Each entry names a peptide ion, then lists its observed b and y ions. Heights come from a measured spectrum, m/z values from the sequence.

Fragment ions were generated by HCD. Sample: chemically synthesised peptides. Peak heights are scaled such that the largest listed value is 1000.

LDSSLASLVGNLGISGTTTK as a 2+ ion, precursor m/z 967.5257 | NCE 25
1048.563 [1000] (y11)
1147.632 [634] (y12)
1347.748 [378] (y14)
594.309 [378] (y6)
764.415 [331] (y8)
1418.785 [262] (y15)
1260.716 [169] (y13)
886.488 [166] (b9)
587.304 [165] (b6)
991.542 [163] (y10)
787.420 [147] (b8)
674.336 [112] (b7)
877.499 [112] (y9)
1170.636 [106] (b12)
516.266 [101] (b5)
403.182 [95] (b4)
507.277 [90] (y5)
707.393 [80] (y7)
229.118 [67] (b2)
316.150 [55] (b3)
943.509 [53] (b10)
248.160 [47] (y2)
450.256 [47] (y4)
147.113 [47] (y1)
1340.742 [45] (b14)
349.208 [42] (y3)

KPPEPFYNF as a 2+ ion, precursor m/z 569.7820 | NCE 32
696.372 [1000] (b6)
166.086 [646] (y1)
859.435 [645] (b7)
452.250 [568] (b4)
973.478 [388] (b8)
280.129 [343] (y2)
549.303 [172] (b5)
226.155 [154] (b2)
687.314 [117] (y5)
275.155 [76] (b5++)
430.221 [75] (b7++)
443.193 [48] (y3)
487.243 [37] (b8++)
323.208 [25] (b3)
1010.462 [25] (y8)
348.689 [21] (b6++)
913.409 [14] (y7)

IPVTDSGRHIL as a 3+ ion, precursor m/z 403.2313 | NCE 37
898.474 [1000] (y8)
682.399 [673] (y6)
797.426 [482] (y7)
997.543 [249] (y9)
132.102 [239] (y1)
449.741 [158] (y8++)
341.703 [119] (y6++)
595.367 [102] (y5)
245.186 [96] (y2)
382.245 [73] (y3)
499.275 [51] (y9++)
399.217 [50] (y7++)
211.144 [34] (b2)

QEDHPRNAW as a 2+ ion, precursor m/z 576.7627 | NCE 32
643.331 [1000] (y5)
780.390 [389] (y6)
895.417 [184] (y7)
390.699 [86] (y6++)
205.097 [83] (y1)
448.212 [83] (y7++)
546.278 [78] (y4)
1024.459 [72] (y8)
474.718 [70] (b8++)
276.134 [48] (y2)

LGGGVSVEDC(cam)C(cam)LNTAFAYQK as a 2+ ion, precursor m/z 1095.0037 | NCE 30
509.272 [1000] (y4)
656.340 [938] (y5)
1619.683 [701] (y13)
942.468 [694] (y8)
438.235 [667] (y3)
285.156 [586] (b4)
727.377 [492] (y6)
1490.640 [476] (y12)
275.171 [449] (y2)
828.425 [399] (y7)
1375.613 [376] (y11)
1215.583 [355] (y10)
384.224 [351] (b5)
1805.783 [333] (y15)
1055.552 [314] (y9)
1718.751 [198] (y14)
147.113 [188] (y1)
570.325 [186] (b7)
471.256 [170] (b6)
699.367 [120] (b8)
171.113 [98] (b2)

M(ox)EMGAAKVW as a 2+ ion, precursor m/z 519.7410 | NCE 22
205.097 [1000] (y1)
631.356 [85] (y6)
277.085 [80] (b2)
762.397 [74] (y7)
408.126 [56] (b3)
503.298 [22] (y4)
304.166 [22] (y2)
735.316 [20] (b7)
417.696 [19] (b8++)
536.184 [11] (b5)
432.261 [11] (y3)
891.439 [11] (y8)
607.221 [10] (b6)
574.335 [10] (y5)
465.147 [5] (b4)
368.162 [4] (b7++)

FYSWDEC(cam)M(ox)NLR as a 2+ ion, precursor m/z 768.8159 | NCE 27
1226.493 [1000] (y9)
953.382 [851] (y7)
311.139 [488] (b2)
1139.461 [404] (y8)
838.355 [330] (y6)
398.171 [275] (b3)
709.312 [253] (y5)
613.750 [150] (y9++)
570.234 [132] (y8++)
175.119 [116] (y1)
549.281 [86] (y4)
695.282 [82] (y10++)
402.246 [75] (y3)
288.203 [53] (y2)
1389.556 [38] (y10)
699.277 [33] (b5)
477.194 [20] (y7++)
1362.513 [6] (b10)

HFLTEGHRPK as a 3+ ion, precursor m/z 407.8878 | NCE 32
285.135 [1000] (b2)
594.347 [799] (y5)
400.267 [469] (y3)
824.437 [464] (y7)
297.677 [423] (y5++)
269.166 [388] (y4++)
537.326 [364] (y4)
723.390 [337] (y6)
412.722 [304] (y7++)
244.166 [304] (y2)
398.219 [302] (b3)
499.266 [216] (b4)
469.264 [208] (y8++)
542.799 [170] (y9++)
362.198 [126] (y6++)
147.113 [85] (y1)
685.330 [79] (b6)
489.749 [77] (b8++)
628.309 [49] (b5)
937.521 [41] (y8)
411.698 [21] (b7++)
250.137 [16] (b4++)
314.658 [7] (b5++)
822.389 [7] (b7)

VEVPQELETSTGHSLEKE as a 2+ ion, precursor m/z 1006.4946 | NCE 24
842.905 [1000] (y15++)
892.439 [217] (y16++)
229.118 [112] (b2)
1684.802 [58] (y15)
1088.522 [53] (y10)
1217.564 [46] (y11)
328.187 [36] (b3)
932.968 [34] (b17++)
1330.649 [34] (y12)
276.155 [32] (y2)
987.474 [32] (y9)
605.314 [32] (y5)
900.442 [26] (y8)
799.394 [24] (y7)
682.341 [22] (b6)
924.467 [20] (b8)
1459.691 [19] (y13)
795.425 [18] (b7)
405.198 [16] (y3)
518.282 [14] (y4)
1736.834 [12] (b16)
1407.675 [11] (b13)
742.373 [10] (y6)
730.349 [10] (y13++)
1025.515 [10] (b9)
956.960 [8] (y17++)
1587.750 [8] (y14)
794.378 [7] (y14++)
553.298 [7] (b5)
1607.791 [6] (b15)
1494.707 [5] (b14)
868.921 [4] (b16++)
425.239 [3] (b4)

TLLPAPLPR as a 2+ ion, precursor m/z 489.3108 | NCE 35
650.398 [1000] (y6)
215.139 [678] (b2)
482.309 [314] (y4)
325.703 [239] (y6++)
763.482 [108] (y7)
553.346 [93] (y5)
241.658 [85] (y4++)
382.245 [43] (y7++)
328.223 [42] (b3)
272.172 [41] (y2)
175.119 [30] (y1)
385.256 [9] (y3)
277.176 [5] (y5++)

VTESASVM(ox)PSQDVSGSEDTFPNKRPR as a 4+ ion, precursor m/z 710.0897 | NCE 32
1008.990 [1000] (y18++)
745.871 [808] (y13++)
852.919 [448] (y15++)
795.405 [338] (y14++)
916.948 [327] (y16++)
702.355 [260] (y12++)
672.996 [239] (y18+++)
508.293 [225] (y8++)
201.123 [190] (b2)
960.464 [187] (y17++)
674.336 [110] (b7)
1082.508 [89] (y19++)
722.008 [76] (y19+++)
565.807 [64] (y9++)
673.844 [59] (y11++)
1015.580 [58] (y8)
821.371 [56] (b8)
272.172 [47] (y2)
630.328 [46] (y10++)
384.235 [42] (y6++)
575.267 [36] (b6)
767.464 [33] (y6)
488.235 [26] (b5)
1175.558 [25] (y21++)
457.770 [23] (y7++)
417.198 [23] (b4)
175.119 [18] (y1)
1132.042 [15] (y20++)
1248.541 [14] (b12)
1130.607 [11] (y9)
556.368 [10] (y4)
330.166 [10] (b3)
1254.593 [8] (y23++)
497.583 [7] (y13+++)